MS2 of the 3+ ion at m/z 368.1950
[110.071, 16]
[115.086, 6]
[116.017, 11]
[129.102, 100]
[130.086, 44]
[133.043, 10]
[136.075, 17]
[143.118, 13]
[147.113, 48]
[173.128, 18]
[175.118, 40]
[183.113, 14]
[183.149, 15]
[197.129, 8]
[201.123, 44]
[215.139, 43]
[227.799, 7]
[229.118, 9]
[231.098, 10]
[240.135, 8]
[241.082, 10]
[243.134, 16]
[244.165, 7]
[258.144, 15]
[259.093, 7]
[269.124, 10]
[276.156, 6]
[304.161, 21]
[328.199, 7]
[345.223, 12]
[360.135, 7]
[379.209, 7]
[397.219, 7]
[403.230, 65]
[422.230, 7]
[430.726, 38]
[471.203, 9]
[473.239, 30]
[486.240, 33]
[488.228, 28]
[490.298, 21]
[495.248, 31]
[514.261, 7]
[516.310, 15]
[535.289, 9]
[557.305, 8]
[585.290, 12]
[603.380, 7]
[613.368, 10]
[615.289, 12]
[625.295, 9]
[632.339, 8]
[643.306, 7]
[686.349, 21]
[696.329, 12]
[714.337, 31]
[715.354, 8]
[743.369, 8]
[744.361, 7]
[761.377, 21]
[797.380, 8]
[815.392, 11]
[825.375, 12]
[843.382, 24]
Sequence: LEVEREAEK
Confidence: 0.99
Formula: C46H79N13O18
Precursor error: -3.1 ppm
Matched intensity: 37%
Protein: Leucine-rich repeat-containing protein 59 (Lrrc59, Q922Q8)
Organism: Mus musculus
Measured neutral mass: 1101.563 Da
Order not fixed by the main ion series: R5-A7
Marked peaks:
y1 147.11
y2 276.16
y5 632.34
y6 761.38
y7++ 430.73
y8++ 495.25
b2 243.13
y1-H2O 129.10
y1-NH3 130.09
y2-H2O 258.14
y6-H2O 743.37
y8-H2O++ 486.24
a2 215.14
internal EVER 514.26

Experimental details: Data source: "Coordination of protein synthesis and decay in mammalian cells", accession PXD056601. Derived from Mus musculus. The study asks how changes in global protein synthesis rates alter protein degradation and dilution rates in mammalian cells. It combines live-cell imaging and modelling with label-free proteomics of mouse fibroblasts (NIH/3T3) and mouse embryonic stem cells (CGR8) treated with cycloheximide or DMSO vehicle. The digest was prepared with trypsin. Fragmentation: HCD; instrument: Orbitrap Exploris 480.